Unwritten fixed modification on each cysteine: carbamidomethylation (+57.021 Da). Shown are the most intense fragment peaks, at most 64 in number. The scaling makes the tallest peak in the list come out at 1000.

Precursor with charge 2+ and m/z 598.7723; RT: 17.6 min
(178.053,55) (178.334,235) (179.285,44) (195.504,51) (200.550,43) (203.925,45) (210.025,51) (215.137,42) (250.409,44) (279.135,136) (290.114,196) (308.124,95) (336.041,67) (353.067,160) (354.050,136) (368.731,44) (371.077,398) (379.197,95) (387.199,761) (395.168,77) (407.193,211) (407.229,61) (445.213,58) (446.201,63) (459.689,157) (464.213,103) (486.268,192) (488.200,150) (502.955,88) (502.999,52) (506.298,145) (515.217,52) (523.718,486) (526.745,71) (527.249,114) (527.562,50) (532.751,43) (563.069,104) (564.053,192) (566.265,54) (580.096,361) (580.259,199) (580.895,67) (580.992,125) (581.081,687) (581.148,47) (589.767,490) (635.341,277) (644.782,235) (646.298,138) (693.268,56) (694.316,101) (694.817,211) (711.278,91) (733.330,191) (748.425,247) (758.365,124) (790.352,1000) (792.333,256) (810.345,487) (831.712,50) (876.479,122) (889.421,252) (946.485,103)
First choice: GSYVGSCVPDR, 99%
PTMs: only the fixed ones; Theoretical neutral mass: 1195.5292 Da; Precursor error: +0.7 ppm; Explained intensity: 43%; Cleavages seen: 7 of 10; Observed mass: 1195.530 Da
Peak assignments:
(178.053,55) [?] (178.334,235) [?] (179.285,44) [?] (195.504,51) [?] (200.550,43) [?] (203.925,45) [?] (210.025,51) [?] (215.137,42) [?] (250.409,44) [?] (279.135,136) [?] (290.114,196) [b3-H2O] (308.124,95) [b3] (336.041,67) [?] (353.067,160) [?] (354.050,136) [?] (368.731,44) [?] (371.077,398) [?] (379.197,95) [a4] (387.199,761) [y3] (395.168,77) [?] (407.193,211) [b4] (407.229,61) [?] (445.213,58) [y8^2] (446.201,63) [b5-H2O] (459.689,157) [?] (464.213,103) [b5] (486.268,192) [y4] (488.200,150) [?] (502.955,88) [?] (502.999,52) [?] (506.298,145) [?] (515.217,52) [?] (523.718,486) [?] (526.745,71) [y9^2] (527.249,114) [?] (527.562,50) [?] (532.751,43) [?] (563.069,104) [?] (564.053,192) [?] (566.265,54) [?] (580.096,361) [?] (580.259,199) [?] (580.895,67) [?] (580.992,125) [?] (581.081,687) [?] (581.148,47) [?] (589.767,490) [precursor-H2O^2] (635.341,277) [?] (644.782,235) [?] (646.298,138) [y5] (693.268,56) [b7-H2O] (694.316,101) [?] (694.817,211) [?] (711.278,91) [b7] (733.330,191) [y6] (748.425,247) [?] (758.365,124) [?] (790.352,1000) [y7] (792.333,256) [b8-H2O] (810.345,487) [b8] (831.712,50) [?] (876.479,122) [?] (889.421,252) [y8] (946.485,103) [?]

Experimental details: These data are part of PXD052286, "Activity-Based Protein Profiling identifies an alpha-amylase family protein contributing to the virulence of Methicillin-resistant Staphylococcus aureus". Source species: Staphylococcus aureus. Sample details: strain: USA300 JE2; material: cells; medium: tryptic soy agar with 100 mM MgCl2; time: 24 h growth; extract: streptavidin enrichment of probe-labelled proteins. The peptides come from proteins digested with trypsin. Instrument: LTQ Orbitrap; fragmentation: CID.